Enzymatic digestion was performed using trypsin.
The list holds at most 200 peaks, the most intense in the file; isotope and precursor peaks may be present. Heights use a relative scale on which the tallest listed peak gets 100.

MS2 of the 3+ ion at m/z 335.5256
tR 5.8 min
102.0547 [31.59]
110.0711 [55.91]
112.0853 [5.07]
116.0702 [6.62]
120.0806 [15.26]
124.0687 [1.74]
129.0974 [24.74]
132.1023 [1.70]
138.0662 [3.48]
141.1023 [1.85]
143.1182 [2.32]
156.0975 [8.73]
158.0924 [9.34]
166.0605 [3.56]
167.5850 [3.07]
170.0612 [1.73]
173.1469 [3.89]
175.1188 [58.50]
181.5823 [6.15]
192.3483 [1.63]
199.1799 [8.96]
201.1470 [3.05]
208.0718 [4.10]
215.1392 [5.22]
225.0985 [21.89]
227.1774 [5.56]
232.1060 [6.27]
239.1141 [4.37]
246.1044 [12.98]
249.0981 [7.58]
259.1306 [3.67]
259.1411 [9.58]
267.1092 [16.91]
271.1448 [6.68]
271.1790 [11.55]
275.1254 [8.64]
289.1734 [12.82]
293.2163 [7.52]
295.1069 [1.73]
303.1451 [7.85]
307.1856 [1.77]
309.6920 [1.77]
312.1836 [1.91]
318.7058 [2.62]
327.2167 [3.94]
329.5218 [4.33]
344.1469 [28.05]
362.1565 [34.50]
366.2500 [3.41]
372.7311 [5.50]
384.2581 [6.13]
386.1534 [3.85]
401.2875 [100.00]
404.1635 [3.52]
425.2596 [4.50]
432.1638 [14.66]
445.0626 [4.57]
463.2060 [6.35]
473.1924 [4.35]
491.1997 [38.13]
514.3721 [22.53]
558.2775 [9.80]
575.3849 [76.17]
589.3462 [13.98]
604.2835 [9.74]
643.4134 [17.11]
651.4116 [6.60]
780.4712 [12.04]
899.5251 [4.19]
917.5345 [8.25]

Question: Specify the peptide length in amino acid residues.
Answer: The peptide is 8 residues long.

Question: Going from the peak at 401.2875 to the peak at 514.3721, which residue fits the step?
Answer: The separation is 113.0846, consistent with leucine or isoleucine (L/I) at residue mass 113.0841.

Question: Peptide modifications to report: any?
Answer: No, there is none to report.

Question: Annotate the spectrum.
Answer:
y1 +R	175.1188
y3 +LL	401.2875
y3²⁺	201.1470
y4 +I	514.3721
y5 +E	643.4134
y6 +H	780.4712
y7 +H	917.5345
b2 +SH	225.0985
b3 +H	362.1565
b3²⁺	181.5823
b4 +E	491.1997
b4²⁺	246.1044
b5 +I	604.2835
y1-NH3	158.0924
y2-NH3	271.1790
y3-NH3	384.2581
y7-H2O	899.5251
b3-H2O	344.1469
b4-H2O	473.1924
a4	463.2060
prec-H2O³⁺	329.5218
int. IL-CO	199.1799
int. IL	227.1774
int. HE-CO	239.1141
int. HE-H2O	249.0981
int. HE	267.1092
int. HH	275.1254
Imm-E	102.0547
Imm-H	110.0711
Imm-R-NH3	112.0853

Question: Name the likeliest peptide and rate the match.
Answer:
* SHHEILLR: 99%

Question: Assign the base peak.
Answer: At m/z 401.2875: y3, corresponding to the last 3 residues (LLR), charge 1+.

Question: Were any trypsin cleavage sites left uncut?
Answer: Missed cleavages: none.

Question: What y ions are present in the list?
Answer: y1, y3, y4, y5, y6 and y7.